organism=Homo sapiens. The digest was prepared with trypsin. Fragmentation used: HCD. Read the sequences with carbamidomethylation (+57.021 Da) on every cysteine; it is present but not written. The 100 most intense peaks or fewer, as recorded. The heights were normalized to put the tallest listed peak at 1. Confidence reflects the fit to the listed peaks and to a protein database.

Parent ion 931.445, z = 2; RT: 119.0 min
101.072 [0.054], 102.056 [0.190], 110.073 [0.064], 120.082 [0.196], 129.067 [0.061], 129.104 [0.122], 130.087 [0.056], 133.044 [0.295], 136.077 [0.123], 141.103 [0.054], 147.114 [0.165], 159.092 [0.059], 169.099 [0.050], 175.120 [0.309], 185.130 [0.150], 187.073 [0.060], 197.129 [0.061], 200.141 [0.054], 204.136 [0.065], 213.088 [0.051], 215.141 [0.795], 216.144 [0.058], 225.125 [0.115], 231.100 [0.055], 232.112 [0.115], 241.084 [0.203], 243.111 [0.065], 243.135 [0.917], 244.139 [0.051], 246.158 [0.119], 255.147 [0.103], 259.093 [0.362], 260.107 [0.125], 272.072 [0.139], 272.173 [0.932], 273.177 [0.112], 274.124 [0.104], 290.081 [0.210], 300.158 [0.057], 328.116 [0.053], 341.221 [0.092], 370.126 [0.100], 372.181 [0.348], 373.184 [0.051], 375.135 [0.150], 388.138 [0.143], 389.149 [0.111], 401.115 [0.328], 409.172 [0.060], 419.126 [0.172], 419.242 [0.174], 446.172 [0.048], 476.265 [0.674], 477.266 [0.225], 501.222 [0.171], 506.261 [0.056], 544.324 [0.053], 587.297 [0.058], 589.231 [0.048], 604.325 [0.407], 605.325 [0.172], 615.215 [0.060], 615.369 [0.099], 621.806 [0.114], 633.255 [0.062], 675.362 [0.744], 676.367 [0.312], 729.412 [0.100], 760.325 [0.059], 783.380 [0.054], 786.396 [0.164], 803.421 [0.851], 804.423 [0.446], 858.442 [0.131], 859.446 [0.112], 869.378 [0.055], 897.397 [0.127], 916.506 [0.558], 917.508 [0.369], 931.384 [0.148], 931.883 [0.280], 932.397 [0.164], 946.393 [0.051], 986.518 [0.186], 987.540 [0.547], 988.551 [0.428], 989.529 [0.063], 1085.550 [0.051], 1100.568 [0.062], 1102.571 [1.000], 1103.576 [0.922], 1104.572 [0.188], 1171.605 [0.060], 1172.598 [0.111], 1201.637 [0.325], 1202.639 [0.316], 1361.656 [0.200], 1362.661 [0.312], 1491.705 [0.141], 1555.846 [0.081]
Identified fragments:
  175.120 y1 +R
  272.173 y2 +P
  419.242 y3 +F
  476.265 y4 +G
  604.325 y5 +Q
  675.362 y6 +A
  803.421 y7 +Q
  916.506 y8 +L
  987.540 y9 +A
  1102.571 y10 +D
  1201.637 y11 +V
  243.135 b2 +LE
  372.181 b3 +E
  501.222 b4 +Q[Deamidated]
  760.325 b6 +CV
  946.393 b8 +DA
  255.147 y2-NH3
  587.297 y5-NH3
  786.396 y7-NH3
  1085.550 y10-NH3
  225.125 b2-H2O
  215.141 a2
  185.130 int AL
  187.073 int DA
  231.100 int EE-CO
  232.112 int CV-CO
  241.084 int EE-H2O
  259.093 int EE
  260.107 int CV
  290.081 int Q[Deamidated]C
  300.158 int DAL
  370.126 int EEQ[Deamidated]-H2O
  375.135 int CVD
  388.138 int EEQ[Deamidated]
  389.149 int Q[Deamidated]CV
  401.115 int EQ[Deamidated]C-H2O
  419.126 int EQ[Deamidated]C
  446.172 int CVDA
  101.072 imm(Q)
  102.056 imm(E)
  120.082 imm(F)
  133.044 imm(C(cam))
  216.144 a2 isotope
  244.139 b2 isotope
  273.177 y2 isotope
  373.184 b3 isotope
  477.266 y4 isotope
  605.325 y5 isotope
  676.367 y6 isotope
  804.423 y7 isotope
  917.508 y8 isotope
  988.551 y9 isotope
  1103.576 y10 isotope
  1104.572 y10 2nd isotope
  1202.639 y11 isotope
Candidate: LEEQ[Deamidated]CVDALQAQGFPR, probability 99%
PTMs: deamidation on Q4 | Chemical formula: C79H124N22O28S | Intensity explained: 78% | Bond coverage: 14 of 15 | Precursor neutral mass: 1860.875 Da